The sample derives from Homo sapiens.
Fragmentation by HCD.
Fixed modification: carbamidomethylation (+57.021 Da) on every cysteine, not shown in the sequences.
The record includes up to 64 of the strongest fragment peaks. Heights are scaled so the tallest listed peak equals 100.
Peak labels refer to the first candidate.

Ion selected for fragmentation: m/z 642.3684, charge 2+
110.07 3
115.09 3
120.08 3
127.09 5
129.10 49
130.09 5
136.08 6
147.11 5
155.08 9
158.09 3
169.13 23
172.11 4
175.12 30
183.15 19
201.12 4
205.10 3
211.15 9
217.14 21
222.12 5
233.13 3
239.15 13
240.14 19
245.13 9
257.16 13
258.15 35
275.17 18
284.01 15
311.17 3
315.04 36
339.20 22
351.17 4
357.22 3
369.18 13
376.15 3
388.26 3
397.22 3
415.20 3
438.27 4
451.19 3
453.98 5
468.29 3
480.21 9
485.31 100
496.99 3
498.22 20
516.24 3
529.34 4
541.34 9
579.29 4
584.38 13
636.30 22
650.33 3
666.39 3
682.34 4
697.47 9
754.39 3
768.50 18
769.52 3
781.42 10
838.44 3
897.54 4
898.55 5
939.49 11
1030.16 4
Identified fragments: {"485.31": "y4+", "129.10": "y1-H2O+", "258.15": "y2-NH3+", "339.20": "internal-PIQ", "498.22": "b4-H2O+", "768.50": "y7+", "275.17": "y2+", "584.38": "y5+", "369.18": "b3-H2O+", "257.16": "y2-H2O+", "781.42": "b7-H2O+", "697.47": "y6+", "130.09": "y1-NH3+", "147.11": "y1+", "682.34": "b6-H2O+", "897.54": "y8+", "438.27": "internal-VPIQ", "468.29": "y4-NH3+", "388.26": "y3+"}
Shortlist: {"EEKEALVPIQK": "almost certain, 99%"}
Elemental formula: C57H98N14O19
Precursor mass error: +7.0 ppm
Explained intensity: 49%
Bond coverage: 8 of 10
Organism: Homo sapiens
Measured neutral mass: 1282.722 Da